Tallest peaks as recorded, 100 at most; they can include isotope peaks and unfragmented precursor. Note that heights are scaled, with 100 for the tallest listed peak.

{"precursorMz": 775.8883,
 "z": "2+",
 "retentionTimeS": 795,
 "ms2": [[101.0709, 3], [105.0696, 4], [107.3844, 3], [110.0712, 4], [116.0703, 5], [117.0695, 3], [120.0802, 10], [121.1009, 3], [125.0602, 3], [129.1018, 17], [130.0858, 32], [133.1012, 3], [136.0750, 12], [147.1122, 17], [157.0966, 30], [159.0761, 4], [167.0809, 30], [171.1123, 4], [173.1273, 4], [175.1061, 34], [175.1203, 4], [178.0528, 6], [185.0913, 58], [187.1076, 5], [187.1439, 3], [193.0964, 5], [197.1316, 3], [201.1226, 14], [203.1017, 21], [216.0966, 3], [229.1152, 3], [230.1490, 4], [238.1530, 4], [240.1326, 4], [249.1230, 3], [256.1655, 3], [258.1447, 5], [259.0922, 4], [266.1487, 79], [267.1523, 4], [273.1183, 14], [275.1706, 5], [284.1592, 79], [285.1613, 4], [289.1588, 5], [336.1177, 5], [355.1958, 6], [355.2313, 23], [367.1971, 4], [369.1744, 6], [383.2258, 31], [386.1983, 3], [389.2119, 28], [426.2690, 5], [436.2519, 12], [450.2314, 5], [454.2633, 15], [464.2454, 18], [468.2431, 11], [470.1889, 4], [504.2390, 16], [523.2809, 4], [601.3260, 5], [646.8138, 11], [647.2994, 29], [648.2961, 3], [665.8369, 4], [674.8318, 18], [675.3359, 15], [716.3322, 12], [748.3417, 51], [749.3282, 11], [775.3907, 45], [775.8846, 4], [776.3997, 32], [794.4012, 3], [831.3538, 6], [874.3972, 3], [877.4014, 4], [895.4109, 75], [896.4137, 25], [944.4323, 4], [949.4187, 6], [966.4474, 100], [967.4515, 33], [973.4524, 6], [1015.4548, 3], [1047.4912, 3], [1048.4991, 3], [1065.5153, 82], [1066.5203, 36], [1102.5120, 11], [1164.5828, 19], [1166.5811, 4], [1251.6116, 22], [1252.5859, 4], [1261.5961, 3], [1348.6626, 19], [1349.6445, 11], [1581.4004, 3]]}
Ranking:
#1 TTPSVVAFTE[+14.0157]DNQK | fairly high, 90%
Modified residues: methylation on E10
Chemical formula: C67H107N17O25
Theoretical neutral mass: 1549.7624 Da
Share of listed intensity explained: 69%
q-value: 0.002
Neutral mass: 1549.762 Da
Order taken from the database: none
Fragment ions:
966.45	y8
1065.52	y9
284.16	internal-PSV
266.15	internal-PSV-H2O
895.41	y7
185.09	b2-H2O
748.34	y6
1066.52	y9 13C
175.11	a2
967.45	y8 13C
130.09	y1-NH3
383.23	internal-PSVV
647.30	y5
389.21	y3
896.41	y7 13C
1251.61	y11
203.10	b2
1348.66	y12
1164.58	y10
674.83	y12 2+
129.10	y1-H2O
147.11	y1
504.24	y4
675.34	y12 2+ 13C
454.26	internal-PSVVA
468.24	b5-H2O
120.08	Imm-F
369.17	b4-H2O
949.42	y8-NH3
275.17	y2
258.14	y2-NH3
187.11	internal-SV
665.84	y12-H2O 2+
775.88	parent 2+
267.15	internal-PSV-H2O 13C
171.11	internal-VA
259.09	internal-E[+14.0157]D
285.16	internal-PSV 13C
877.40	y7-H2O
249.12	internal-FT
101.07	Imm-Q

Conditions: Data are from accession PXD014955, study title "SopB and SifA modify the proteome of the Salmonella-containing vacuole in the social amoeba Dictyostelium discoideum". Organisms in this study: Dictyostelium discoideum and Salmonella enterica subsp. enterica serovar Typhimurium str. 14028S. Sample details: fraction: gel slice 4. Digested with trypsin. Spectra were acquired by HCD fragmentation; the instrument was Q Exactive.